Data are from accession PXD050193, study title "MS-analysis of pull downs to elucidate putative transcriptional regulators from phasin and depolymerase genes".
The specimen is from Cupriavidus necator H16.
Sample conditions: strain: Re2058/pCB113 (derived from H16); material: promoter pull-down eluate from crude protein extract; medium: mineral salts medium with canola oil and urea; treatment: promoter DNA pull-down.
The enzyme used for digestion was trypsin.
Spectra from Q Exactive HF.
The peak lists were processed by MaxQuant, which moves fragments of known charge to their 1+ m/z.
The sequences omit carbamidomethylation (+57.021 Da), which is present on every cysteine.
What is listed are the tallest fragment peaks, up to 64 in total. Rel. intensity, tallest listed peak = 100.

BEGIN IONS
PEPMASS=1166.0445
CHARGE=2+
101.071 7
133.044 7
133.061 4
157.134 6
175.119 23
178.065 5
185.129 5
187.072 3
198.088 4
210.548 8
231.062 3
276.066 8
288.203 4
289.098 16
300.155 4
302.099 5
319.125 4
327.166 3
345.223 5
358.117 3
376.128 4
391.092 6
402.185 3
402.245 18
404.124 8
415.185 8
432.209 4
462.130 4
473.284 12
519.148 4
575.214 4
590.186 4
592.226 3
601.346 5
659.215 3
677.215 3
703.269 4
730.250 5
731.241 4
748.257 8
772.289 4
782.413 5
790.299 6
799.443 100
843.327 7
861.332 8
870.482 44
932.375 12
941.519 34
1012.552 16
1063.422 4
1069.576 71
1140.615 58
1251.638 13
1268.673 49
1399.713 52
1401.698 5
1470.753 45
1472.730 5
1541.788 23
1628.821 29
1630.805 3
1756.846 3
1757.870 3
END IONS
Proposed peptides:
  LADDCQSAAMQAGAAAPTQAGGLR (confidence 0.99)
Monoisotopic mass: 2330.0743 Da
Bond coverage: 21 of 23
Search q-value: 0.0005
From protein: Hypothetical membrane associated protein (H16_A2637, Q0K8F2)
Residues: 132-155
Protein's organism: Cupriavidus necator
Precursor neutral mass: 2330.074 Da
Residues whose order the peaks leave open: L1-A2, P17-T18
Peak identities: y1 +R (175.119); y2 +L (288.203); y3 +G (345.223); y4 +G (402.245); y5 +A (473.284); y6 +Q (601.346); y8 +PT (799.443); y9 +A (870.482); y10 +A (941.519); y11 +A (1012.552); y12 +G (1069.576); y13 +A (1140.615); y14 +Q (1268.673); y15 +M (1399.713); y16 +A (1470.753); y17 +A (1541.788); y18 +S (1628.821); b2 +LA (185.129); b3 +D (300.155); b4 +D (415.185); b5 +C (575.214); b6 +Q (703.269); b7 +S (790.299); b8 +A (861.332); b9 +A (932.375); b10 +M (1063.422); y8-NH3 (782.413); y14-NH3 (1251.638); b7-H2O (772.289); b8-H2O (843.327); a2 (157.134); AD internal (187.072); DD internal (231.062); DC internal (276.066); CQ internal (289.098); ADD internal (302.099); PTQ internal (327.166); CQS-H2O internal (358.117); CQS internal (376.128); DDC internal (391.092); DCQ internal (404.124); ADDC internal (462.130); DDCQ internal (519.148); Q immonium (101.071); C(cam) immonium (133.044)